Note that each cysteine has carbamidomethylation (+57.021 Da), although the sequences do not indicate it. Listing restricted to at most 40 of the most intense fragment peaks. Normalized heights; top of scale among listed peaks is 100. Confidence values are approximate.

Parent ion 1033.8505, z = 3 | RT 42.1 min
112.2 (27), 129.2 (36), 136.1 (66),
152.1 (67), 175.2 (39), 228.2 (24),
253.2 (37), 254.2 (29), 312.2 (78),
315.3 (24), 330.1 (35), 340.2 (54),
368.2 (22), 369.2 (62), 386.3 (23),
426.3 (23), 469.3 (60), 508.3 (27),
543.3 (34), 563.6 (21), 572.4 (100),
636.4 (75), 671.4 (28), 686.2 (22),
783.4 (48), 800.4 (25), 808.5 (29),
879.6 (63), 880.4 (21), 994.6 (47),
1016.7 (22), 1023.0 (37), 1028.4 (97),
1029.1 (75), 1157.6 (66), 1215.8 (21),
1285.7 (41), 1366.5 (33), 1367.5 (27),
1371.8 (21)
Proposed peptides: {"RPDGSVIRFDGNACVLLNNNSEQPIGTR": "very likely, 90%"}
Modified residues: only the fixed ones
Explained intensity: 29%
Bonds covered: 8 of 27
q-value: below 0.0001
Source protein: Large ribosomal subunit protein uL14 (rplN, P0ADY5)
Residues: 71-98
Species: Escherichia coli
Stretches of unproven order: R1-D3, S5-D10, G11-L16, L17-S21, P24-T27
Labelled peaks: 572.4 = b10++, 879.6 = b16++, 369.2 = b3+, 783.4 = y7-NH3+, 175.2 = y1+, 129.2 = a1+, 543.3 = y5+, 1366.5 = y25++, 671.4 = y6+, 800.4 = y7+, 426.3 = b4+

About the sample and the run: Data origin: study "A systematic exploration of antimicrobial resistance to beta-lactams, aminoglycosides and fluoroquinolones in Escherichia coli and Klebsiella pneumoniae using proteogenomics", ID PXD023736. organism=Escherichia coli. Clinical Escherichia coli and Klebsiella pneumoniae isolates were profiled by whole genome sequencing, broth microdilution susceptibility testing and shotgun proteomics to see which antimicrobial resistance proteins can be detected by LC-MS/MS and explain resistance to beta-lactams, aminoglycosides and fluoroquinolones. Protein abundances, including porins, were compared between resistant and susceptible isolates. The sample: material: cell pellet; medium: Mueller-Hinton II broth; time: overnight culture. The protease used was trypsin. Spectra from Orbitrap Fusion Lumos, fragmentation method HCD. Expect fragment mass errors of up to 0.5 m/z.